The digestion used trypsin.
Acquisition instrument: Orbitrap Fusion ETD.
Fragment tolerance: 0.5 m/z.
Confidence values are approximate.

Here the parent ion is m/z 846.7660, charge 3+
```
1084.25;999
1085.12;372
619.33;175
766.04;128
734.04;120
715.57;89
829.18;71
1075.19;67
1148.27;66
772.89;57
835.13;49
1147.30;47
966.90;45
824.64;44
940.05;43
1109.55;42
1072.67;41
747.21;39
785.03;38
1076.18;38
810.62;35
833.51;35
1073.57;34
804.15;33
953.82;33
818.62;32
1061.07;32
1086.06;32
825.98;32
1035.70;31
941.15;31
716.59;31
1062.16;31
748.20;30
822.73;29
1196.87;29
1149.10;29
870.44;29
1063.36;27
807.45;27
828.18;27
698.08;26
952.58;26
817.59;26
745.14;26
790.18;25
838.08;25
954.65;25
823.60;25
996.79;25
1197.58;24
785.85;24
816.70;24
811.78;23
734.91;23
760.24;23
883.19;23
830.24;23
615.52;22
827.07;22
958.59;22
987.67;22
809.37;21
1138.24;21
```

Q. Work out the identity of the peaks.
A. 958.59 y9 | 715.57 y13^2 | 1084.25 y19^2 | 766.04 y20^3 | 1109.55 b10

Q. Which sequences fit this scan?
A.
* GSVKPYTNFDAERDALNIETAVK | 0.99

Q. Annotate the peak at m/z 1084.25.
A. m/z 1084.25 is labelled y19^2, which refers to the last 19 residues (PYTNFDAERDALNIETAVK), charge 2+.

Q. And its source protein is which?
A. Annexin A2 (Anxa2, P07356), residues 25 to 47.

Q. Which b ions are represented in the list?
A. b10.